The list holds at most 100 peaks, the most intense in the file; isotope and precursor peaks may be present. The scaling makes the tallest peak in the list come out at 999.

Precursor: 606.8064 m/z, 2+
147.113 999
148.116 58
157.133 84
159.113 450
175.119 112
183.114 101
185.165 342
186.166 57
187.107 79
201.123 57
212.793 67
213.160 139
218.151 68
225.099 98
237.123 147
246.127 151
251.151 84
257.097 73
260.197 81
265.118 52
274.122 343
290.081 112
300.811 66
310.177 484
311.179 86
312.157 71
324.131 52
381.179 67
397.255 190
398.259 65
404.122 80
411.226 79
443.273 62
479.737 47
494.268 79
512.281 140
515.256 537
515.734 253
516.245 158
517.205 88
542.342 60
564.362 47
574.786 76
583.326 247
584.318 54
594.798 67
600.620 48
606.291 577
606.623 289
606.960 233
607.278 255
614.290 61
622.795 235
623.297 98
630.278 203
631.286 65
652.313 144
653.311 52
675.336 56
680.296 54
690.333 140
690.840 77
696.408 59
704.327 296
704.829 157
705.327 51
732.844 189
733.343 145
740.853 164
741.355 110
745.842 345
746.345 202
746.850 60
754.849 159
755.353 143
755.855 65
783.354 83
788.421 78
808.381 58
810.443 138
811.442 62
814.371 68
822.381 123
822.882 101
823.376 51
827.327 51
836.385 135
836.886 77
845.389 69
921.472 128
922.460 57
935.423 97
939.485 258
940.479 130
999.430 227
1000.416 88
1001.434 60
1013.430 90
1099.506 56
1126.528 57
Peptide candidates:
#1 LC(cam)ENIAN(deam)HLK | 0.99
Mods: carbamidomethylation on C2 and deamidation on N7
Bond coverage: 9 of 9
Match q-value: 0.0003
Protein's organism: Rattus norvegicus
Measured neutral mass: 1211.598 Da
Peak labels: 147.11 [y1+]; 260.20 [y2+]; 397.26 [y3+]; 512.28 [y4+]; 583.33 [y5+]; 696.41 [y6+]; 810.44 [y7+]; 939.49 [y8+]; 1099.51 [y9+]; 274.12 [b2+]; 517.21 [b4+]; 494.27 [y4-H2O+]; 921.47 [y8-H2O+]; 922.46 [y8-NH3+]; 246.13 [a2+]; 324.13 [int(AN(deam)H)]; 404.12 [int(C(cam)EN)]; 148.12 [y1+ 13C]; 398.26 [y3+ 13C]; 811.44 [y7+ 13C]

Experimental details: The specimen is from Rattus norvegicus. Recorded for this sample: strain: Sprague-Dawley; material: liver; treatment: disulfiram; dose: 100 mg/kg body weight; medium: standard diet; time: 12 weeks. Digestion: trypsin. Spectra were recorded on Q Exactive using HCD fragmentation.